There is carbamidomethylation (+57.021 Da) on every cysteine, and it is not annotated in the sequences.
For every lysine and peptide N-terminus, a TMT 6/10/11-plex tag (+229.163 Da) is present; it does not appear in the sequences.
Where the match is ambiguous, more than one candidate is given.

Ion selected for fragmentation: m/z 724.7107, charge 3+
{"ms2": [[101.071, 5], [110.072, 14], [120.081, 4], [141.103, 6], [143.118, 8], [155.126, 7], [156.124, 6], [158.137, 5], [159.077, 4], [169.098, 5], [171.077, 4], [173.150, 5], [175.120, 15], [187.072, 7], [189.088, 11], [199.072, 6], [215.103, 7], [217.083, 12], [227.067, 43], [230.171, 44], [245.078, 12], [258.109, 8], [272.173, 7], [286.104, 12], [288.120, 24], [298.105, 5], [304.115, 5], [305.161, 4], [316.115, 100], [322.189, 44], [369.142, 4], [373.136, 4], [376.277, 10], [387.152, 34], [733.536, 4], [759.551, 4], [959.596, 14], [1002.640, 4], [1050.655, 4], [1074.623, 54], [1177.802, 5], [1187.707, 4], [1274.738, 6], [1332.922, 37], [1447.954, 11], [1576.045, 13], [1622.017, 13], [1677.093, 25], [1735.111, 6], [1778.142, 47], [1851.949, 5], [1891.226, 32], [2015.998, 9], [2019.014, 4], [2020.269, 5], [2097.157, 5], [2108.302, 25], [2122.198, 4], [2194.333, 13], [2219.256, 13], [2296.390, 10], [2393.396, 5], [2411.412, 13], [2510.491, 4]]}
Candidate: KSLGDDISSETSGDFR, good
Modified residues: only the fixed ones
Chemical formula: C86[13C]8H152N22[15N]2O34
Theoretical neutral mass: 2171.1112 Da
Error: -0.4 ppm
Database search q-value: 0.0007
From protein: Annexin A3 (ANXA3, P12429)
Peak annotations:
- imm. F, 120.08
- y1, 175.12
- intact tag, 230.17
- y2-17, 305.16
- y2, 322.19
- a3, 759.55
- b5, 959.60
- b6, 1074.62
- b7, 1187.71
- b8, 1274.74

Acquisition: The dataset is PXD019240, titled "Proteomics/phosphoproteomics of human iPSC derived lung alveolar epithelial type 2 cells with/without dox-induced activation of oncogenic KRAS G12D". Organism(s): Homo sapiens. Conditions of this sample: strain: iPSC line with NKX2-1 GFP and SFTPC tdTomato reporters; material: iPSC-derived alveolar epithelial type 2 cells; genotype: doxycycline-inducible KRAS G12D in AAVS1; extract: whole proteome; tmt mix: doxycycline vs vehicle. The protease used was trypsin. Source instrument: Q Exactive HF-X. Fragment peaks have been charge-reduced to 1+ wherever their charge could be determined.